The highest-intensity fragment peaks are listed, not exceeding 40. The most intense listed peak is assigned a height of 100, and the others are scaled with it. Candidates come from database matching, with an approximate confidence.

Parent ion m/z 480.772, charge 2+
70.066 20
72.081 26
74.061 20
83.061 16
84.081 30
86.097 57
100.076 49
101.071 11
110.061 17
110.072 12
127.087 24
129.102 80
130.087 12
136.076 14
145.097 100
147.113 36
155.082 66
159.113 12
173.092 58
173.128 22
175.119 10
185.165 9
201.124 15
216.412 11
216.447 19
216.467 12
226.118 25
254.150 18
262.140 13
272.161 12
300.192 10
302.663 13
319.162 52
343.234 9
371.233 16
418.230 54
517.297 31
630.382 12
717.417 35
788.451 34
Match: ATASLVVGDK (prob. 0.99)
Mods: none
Share of listed intensity explained: 75%
What each peak is: immonium V at 72.081, immonium T at 74.061, immonium K-NH3 at 84.081, immonium L/I at 86.097, y1-H2O at 129.102, y1-NH3 at 130.087, a2 at 145.097, y1 at 147.113, b2-H2O at 155.082, b2 at 173.092, internal-SL-CO at 173.128, internal-SL at 201.124, b3-H2O at 226.118, internal-ASL-H2O at 254.150, y2 at 262.140, internal-ASL at 272.161, internal-SLV at 300.192, y3 at 319.162, y4 at 418.230, y5 at 517.297, y6 at 630.382, y7 at 717.417, y8 at 788.451

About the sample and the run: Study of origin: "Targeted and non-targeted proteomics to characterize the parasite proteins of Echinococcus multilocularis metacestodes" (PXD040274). Species: Echinococcus multilocularis. Sample conditions: material: metacestode vesicle tissue; method: nanoLC C18, Q Exactive, data-dependent label-free. Peptides were generated by digestion with trypsin. Acquired with HCD fragmentation.